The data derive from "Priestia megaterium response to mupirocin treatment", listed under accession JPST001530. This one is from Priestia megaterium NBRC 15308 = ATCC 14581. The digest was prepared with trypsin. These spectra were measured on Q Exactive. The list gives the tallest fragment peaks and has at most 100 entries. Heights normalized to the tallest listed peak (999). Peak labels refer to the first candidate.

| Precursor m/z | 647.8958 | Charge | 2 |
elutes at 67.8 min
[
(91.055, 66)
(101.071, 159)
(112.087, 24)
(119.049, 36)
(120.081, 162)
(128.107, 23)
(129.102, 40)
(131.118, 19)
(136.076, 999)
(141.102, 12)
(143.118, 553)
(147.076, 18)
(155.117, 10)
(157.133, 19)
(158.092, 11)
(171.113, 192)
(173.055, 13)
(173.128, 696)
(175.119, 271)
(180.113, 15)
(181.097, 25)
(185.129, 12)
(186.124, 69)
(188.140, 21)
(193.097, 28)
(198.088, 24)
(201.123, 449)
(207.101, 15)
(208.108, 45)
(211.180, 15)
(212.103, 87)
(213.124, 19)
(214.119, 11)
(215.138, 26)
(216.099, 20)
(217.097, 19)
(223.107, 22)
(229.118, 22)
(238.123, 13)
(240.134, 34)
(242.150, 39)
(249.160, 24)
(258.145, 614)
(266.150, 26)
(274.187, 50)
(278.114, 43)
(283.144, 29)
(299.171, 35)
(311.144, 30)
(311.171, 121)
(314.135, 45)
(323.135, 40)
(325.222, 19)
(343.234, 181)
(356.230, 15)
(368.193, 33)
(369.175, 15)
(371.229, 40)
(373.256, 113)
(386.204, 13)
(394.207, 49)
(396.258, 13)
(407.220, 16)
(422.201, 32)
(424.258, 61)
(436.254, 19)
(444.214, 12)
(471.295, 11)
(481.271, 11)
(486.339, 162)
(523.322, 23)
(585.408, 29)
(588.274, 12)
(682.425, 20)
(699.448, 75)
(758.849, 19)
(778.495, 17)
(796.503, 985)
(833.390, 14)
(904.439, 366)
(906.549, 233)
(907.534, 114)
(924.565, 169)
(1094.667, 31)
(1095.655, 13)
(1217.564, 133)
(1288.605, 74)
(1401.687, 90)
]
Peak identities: 796.503 y7; 173.128 a2; 258.145 b3; 143.118 int. LG-CO; 201.123 b2; 175.119 y1; 171.113 int. LG; 343.234 a4; 924.565 y8; 486.339 y4; 101.071 imm. Q; 311.171 int. PNV; 907.534 y8-NH3; 373.256 y3; 212.103 int. PN; 699.448 y6; 186.124 int. NV-CO; 424.258 int. PNVI; 274.187 y2; 371.229 b4; 242.150 int. IQ; 299.171 int. GIQ; 240.134 b3-H2O; 1094.667 y10; 585.408 y5; 112.087 imm. R-NH3; 523.322 int. PNVIV; 682.425 y6-NH3; 356.230 y3-NH3; 158.092 y1-NH3; 481.271 b5-H2O; 214.119 int. NV
Potential peptides:
- SLGIQPNVIVVR: 99%
Mods: none
Elemental formula: C58H103N17O16
Mass error: +0.1 ppm
Explained intensity: 63%
Taxon: Priestia megaterium